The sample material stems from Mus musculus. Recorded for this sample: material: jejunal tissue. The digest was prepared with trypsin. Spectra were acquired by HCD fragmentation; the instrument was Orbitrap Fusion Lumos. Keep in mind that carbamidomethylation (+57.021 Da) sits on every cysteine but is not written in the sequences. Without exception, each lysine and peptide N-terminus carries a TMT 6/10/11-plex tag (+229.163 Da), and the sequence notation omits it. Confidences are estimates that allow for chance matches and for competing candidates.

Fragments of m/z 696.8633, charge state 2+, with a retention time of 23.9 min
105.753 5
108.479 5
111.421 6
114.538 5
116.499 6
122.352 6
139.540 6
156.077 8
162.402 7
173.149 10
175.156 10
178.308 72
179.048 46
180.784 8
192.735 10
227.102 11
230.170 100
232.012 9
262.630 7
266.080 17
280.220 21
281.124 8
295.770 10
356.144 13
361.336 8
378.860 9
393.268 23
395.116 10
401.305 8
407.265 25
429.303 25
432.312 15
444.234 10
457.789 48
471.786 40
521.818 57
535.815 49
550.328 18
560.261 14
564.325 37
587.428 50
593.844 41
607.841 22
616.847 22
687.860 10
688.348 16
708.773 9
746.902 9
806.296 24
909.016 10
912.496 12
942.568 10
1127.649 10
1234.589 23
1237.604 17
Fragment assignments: 179.048 y1, 230.170 whole tag, 266.080 y2, 356.144 int. PEE, 471.786 b4²⁺, 535.815 b5²⁺, 564.325 b6²⁺, 587.428 b1, 607.841 b7²⁺, 687.860 precursor-H2O²⁺, 688.348 precursor-NH3²⁺, 806.296 y7, 942.568 b4, 1127.649 b6
Best hit: KPEEQGSC
Estimated confidence: highly likely, 95%
Not ruled out: -
Modified residues: only the fixed ones; Molecular formula: C52[13C]8H99N13[15N]2O20S; Calculated mass: 1391.7121 Da; Bonds covered: 5 of 7; Protein's organism: Mus musculus; Neutral mass: 1391.712 Da; Peptide ends: one end was not made by the enzyme; Order taken from the database: P2-E4